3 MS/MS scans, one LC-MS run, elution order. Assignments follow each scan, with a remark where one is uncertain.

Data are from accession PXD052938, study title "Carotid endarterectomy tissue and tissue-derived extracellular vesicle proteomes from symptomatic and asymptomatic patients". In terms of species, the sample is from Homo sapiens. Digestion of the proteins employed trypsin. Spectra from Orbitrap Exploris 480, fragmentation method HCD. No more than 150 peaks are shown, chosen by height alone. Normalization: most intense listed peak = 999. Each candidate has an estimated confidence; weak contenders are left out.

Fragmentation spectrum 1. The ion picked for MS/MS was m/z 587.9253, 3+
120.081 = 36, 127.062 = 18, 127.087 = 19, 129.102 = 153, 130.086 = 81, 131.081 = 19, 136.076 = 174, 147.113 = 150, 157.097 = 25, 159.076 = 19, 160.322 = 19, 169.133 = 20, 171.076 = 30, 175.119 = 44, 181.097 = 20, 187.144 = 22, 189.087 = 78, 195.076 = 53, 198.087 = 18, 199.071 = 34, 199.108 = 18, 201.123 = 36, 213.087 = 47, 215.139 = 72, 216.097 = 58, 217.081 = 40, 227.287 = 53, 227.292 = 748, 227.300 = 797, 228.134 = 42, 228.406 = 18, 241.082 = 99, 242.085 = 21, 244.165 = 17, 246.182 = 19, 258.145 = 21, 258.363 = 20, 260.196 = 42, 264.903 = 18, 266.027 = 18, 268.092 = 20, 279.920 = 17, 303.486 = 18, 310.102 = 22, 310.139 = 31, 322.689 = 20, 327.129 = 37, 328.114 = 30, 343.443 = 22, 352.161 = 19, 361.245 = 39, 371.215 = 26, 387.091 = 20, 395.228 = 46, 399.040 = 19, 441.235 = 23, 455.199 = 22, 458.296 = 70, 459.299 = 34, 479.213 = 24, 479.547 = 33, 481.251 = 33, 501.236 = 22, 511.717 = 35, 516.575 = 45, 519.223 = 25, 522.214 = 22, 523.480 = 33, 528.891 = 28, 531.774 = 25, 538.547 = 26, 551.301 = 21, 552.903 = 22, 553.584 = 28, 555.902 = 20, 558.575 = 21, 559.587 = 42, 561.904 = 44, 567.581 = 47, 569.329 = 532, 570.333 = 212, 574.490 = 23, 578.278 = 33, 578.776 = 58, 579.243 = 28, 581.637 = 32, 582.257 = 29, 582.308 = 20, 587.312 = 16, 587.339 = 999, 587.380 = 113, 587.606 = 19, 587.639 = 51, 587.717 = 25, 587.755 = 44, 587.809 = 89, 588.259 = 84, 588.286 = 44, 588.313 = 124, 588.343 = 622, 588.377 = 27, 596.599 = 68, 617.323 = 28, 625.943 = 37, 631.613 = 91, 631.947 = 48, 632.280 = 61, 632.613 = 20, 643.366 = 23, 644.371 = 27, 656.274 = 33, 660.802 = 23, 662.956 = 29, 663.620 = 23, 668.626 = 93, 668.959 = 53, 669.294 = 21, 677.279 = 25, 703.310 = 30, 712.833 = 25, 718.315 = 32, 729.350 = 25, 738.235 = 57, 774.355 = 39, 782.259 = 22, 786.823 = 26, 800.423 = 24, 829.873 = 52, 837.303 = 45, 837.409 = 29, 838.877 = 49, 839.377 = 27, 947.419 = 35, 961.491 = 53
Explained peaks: none
Candidate: no confident match

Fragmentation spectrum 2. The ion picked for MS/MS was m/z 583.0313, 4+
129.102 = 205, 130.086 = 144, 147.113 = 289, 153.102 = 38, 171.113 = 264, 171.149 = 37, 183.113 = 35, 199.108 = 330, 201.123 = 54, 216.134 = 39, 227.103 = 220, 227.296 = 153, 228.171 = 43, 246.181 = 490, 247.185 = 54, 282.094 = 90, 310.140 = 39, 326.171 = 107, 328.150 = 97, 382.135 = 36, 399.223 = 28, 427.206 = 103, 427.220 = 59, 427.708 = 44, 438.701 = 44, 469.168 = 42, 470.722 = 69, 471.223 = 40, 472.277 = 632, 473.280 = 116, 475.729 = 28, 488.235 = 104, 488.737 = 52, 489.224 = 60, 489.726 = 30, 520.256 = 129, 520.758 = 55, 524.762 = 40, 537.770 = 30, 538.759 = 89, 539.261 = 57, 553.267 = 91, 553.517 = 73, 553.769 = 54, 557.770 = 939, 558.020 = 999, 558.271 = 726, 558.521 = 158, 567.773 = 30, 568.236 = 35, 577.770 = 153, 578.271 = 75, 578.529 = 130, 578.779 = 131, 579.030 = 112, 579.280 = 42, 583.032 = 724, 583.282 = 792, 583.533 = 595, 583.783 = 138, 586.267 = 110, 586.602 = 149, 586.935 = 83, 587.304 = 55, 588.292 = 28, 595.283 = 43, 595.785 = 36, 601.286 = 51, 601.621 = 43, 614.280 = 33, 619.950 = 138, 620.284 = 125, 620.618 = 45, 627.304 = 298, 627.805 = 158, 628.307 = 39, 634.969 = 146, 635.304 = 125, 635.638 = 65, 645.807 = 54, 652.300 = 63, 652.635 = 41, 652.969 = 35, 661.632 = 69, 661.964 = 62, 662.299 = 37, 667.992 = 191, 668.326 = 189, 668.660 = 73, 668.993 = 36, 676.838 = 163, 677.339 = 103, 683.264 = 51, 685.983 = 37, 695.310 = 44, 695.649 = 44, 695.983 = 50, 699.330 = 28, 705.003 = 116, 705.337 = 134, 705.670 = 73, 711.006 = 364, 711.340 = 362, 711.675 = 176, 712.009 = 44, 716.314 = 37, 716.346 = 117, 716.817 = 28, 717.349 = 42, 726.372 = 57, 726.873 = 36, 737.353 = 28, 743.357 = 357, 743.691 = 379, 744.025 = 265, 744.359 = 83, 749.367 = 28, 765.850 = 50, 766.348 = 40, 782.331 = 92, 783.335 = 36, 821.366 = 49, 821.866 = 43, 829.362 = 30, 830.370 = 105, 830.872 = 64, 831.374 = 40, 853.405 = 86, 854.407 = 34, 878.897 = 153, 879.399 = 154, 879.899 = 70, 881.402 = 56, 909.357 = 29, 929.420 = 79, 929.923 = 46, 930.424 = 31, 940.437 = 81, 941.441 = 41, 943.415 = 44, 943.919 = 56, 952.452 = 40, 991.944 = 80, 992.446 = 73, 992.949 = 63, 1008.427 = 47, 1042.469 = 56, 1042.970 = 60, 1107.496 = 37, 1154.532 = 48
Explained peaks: none
Candidate: none found

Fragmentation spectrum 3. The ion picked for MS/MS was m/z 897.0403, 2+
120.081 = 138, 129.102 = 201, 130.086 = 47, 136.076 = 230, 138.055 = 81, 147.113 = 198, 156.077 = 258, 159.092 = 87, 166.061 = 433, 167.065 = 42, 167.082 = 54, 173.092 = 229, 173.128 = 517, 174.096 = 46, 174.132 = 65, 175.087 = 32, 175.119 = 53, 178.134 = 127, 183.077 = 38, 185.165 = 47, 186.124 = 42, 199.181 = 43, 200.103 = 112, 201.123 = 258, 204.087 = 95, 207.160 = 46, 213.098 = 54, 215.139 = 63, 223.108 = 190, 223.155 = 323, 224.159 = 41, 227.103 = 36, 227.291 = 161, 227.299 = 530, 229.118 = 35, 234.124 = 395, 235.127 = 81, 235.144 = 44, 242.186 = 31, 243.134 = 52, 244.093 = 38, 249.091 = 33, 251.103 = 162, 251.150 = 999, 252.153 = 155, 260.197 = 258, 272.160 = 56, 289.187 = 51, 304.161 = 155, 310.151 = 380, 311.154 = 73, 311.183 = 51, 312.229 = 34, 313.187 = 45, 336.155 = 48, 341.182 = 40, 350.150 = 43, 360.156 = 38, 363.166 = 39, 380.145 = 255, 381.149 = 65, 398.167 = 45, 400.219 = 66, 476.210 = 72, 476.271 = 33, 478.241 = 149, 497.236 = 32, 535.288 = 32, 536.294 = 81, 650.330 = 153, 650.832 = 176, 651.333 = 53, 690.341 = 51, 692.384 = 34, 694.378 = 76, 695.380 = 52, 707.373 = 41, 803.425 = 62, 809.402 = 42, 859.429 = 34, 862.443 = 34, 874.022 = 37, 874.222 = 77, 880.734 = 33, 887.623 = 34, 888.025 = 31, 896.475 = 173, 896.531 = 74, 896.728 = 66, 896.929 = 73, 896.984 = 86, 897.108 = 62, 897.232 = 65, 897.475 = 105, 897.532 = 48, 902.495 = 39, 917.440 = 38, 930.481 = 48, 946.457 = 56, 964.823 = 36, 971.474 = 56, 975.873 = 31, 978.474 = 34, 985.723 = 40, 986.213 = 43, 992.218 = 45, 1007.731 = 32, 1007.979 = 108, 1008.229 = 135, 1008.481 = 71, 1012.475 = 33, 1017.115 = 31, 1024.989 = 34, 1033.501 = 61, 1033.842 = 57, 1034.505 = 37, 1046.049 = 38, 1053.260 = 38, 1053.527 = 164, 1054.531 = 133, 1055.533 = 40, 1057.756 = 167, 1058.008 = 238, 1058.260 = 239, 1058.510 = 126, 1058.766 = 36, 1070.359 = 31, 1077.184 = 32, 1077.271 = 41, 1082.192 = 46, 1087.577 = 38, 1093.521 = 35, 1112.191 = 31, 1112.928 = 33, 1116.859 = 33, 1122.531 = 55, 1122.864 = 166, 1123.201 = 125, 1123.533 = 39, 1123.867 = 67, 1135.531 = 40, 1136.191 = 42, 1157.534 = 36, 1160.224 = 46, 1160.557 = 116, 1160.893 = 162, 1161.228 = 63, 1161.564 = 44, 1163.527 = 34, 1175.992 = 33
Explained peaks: none
Candidate: no confident match